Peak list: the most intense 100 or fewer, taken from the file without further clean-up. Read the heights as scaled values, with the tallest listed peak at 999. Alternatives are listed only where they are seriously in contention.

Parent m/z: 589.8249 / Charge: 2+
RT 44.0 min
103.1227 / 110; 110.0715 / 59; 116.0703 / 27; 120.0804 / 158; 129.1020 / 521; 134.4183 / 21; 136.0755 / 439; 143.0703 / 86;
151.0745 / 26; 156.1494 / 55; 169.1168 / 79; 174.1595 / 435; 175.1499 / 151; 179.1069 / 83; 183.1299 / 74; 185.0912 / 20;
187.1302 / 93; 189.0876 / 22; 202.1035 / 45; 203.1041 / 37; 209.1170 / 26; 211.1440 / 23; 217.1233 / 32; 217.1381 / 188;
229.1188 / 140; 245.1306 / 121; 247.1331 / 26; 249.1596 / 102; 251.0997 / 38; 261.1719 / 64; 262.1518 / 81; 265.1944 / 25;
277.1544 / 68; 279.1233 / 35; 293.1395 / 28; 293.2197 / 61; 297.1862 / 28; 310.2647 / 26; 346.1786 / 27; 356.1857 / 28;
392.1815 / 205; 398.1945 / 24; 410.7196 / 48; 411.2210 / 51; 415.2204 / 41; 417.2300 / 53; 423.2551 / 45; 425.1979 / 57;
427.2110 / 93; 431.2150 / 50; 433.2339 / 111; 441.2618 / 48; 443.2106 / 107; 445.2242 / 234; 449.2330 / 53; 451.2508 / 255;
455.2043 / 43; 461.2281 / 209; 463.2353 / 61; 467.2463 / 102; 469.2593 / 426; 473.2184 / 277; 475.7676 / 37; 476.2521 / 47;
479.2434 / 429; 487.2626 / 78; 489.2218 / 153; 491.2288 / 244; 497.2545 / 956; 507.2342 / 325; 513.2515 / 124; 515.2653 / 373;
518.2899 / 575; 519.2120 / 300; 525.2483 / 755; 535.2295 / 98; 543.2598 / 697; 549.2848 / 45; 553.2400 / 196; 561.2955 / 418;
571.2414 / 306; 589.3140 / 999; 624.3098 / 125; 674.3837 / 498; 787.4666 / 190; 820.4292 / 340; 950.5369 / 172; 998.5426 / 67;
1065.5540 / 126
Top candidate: IDYIIGLESR
Confidence: confident, 99%
Elemental formula: C53H87N13O17; Calculated monoisotopic mass: 1177.6343 Da; Precursor error: +0.8 ppm; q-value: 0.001; Precursor neutral mass: 1177.635 Da; Order not fixed by the main ion series: G6-E8, S9-R10
Identified fragments: 262.1518: y2 | 561.2955: y5 | 674.3837: y6 | 787.4666: y7 | 950.5369: y8 | 475.7676: y8^2 | 1065.5540: y9 | 229.1188: b2 | 392.1815: b3 | 487.2626: b4-18 | 136.0755: imm. Y

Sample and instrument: Protease: trypsin.